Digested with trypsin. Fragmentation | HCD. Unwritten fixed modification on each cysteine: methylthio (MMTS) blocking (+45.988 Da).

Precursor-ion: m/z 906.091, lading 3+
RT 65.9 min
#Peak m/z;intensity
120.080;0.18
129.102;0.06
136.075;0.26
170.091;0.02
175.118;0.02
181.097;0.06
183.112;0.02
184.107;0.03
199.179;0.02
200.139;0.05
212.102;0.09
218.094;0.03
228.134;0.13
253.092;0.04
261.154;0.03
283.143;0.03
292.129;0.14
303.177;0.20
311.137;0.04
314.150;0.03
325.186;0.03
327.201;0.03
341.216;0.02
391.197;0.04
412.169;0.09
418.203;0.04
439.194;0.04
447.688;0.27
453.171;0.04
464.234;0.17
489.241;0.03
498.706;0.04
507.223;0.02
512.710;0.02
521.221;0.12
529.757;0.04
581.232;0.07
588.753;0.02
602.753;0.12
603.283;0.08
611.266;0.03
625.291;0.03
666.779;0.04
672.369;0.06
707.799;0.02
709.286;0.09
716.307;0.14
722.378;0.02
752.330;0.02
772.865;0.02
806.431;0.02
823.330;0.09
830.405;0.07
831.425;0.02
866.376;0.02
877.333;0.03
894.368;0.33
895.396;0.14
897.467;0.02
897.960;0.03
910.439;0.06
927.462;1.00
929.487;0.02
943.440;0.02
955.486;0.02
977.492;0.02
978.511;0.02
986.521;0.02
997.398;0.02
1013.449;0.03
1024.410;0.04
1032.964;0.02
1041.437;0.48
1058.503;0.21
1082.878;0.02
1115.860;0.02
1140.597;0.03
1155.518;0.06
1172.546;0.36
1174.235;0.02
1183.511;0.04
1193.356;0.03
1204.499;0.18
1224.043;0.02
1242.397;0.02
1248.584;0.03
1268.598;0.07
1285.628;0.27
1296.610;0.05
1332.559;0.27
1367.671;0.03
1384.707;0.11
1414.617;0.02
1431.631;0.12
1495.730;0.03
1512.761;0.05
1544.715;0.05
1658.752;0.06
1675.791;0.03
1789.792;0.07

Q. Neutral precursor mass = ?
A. 2715.251 Da, i.e. (m/z − 1.00728) × 3.

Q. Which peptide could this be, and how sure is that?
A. {"HDEAQQNAFYQVLNMPNLNADQR": 0.99}

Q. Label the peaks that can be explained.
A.
Imm-F 120.080
Imm-Y 136.075
y1 175.118
int. PN-CO 184.107
int. QV-CO 200.139
int. PN 212.102
int. QV 228.134
b2 253.092
int. FY-CO 283.143
int. YQ 292.129
y2 303.177
int. FY 311.137
int. PNL 325.186
int. VLN 327.201
int. QVL 341.216
int. YQV 391.197
b7++ 412.169
y3 418.203
int. FYQ 439.194
b8++ 447.688
b4 453.171
y8++ 464.234
y4 489.241
b9-NH3++ 512.710
b9++ 521.221
y9++ 529.757
b5 581.232
b10++ 602.753
y5 603.283
int. PNLNAD 625.291
b11++ 666.779
b12-NH3++ 707.799
b6 709.286
b13++ 772.865
b7 823.330
y7 830.405
a8 866.376
b8-NH3 877.333
b8 894.368
b15++ 895.396
y8-NH3 910.439
y8 927.462
b9-NH3 1024.410
b9 1041.437
y9 1058.503
y10-NH3 1155.518
y10 1172.546
b10 1204.499
y11-NH3 1268.598
y11 1285.628
b11 1332.559
y12-NH3 1367.671
y12 1384.707
b12 1431.631
y13-NH3 1495.730
y13 1512.761
b13 1544.715
b14 1658.752
b15 1789.792

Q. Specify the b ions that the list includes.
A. b2, b4, b5, b6, b7, b8, b9, b10, b11, b12, b13, b14 and b15.

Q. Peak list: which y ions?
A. y1, y2, y3, y4, y5, y7, y8, y9, y10, y11, y12 and y13.